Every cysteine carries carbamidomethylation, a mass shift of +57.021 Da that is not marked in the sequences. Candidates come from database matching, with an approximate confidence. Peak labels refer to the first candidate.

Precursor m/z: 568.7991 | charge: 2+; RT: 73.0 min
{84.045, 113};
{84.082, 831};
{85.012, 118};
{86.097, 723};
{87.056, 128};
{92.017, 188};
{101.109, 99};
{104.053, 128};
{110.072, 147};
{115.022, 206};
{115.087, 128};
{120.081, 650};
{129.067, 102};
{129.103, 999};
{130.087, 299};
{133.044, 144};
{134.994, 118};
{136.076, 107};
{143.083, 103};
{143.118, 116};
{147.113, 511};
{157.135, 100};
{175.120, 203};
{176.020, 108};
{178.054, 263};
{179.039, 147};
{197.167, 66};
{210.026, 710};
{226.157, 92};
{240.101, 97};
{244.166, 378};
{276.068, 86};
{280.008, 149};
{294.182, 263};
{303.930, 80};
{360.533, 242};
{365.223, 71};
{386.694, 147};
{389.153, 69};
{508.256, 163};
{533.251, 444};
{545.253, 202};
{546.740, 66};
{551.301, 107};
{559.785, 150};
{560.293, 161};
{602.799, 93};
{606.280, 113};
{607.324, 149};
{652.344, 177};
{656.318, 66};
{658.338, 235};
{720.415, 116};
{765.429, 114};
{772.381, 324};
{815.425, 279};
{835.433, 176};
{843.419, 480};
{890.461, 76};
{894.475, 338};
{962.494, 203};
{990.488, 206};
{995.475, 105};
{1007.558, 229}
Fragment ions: E-H2O immonium at 84.045, K-NH3 immonium at 84.082, L/I immonium at 86.097, N immonium at 87.056, K immonium at 101.109, M immonium at 104.053, F immonium at 120.081, y(1)-H2O at 129.103, y(1)-NH3 at 130.087, y(1) at 147.113, y(2) at 294.182, y(3) at 365.223, b(7)²⁺ at 386.694, int MEGA at 389.153, b(5) at 545.253, parent-NH3²⁺ at 560.293, b(6) at 658.338, b(7) at 772.381, a(8) at 815.425, b(8) at 843.419, a(9) at 962.494, b(9) at 990.488
Peptide call: RMEGAINAFK - 99%
Formula: C49H81N15O14S; Precursor mass error: +2.5 ppm; Bonds covered: 5 of 9; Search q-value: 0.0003; Stretches of unproven order: R1-A5

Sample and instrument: The proteins had been digested by trypsin. Instrument = Q Exactive.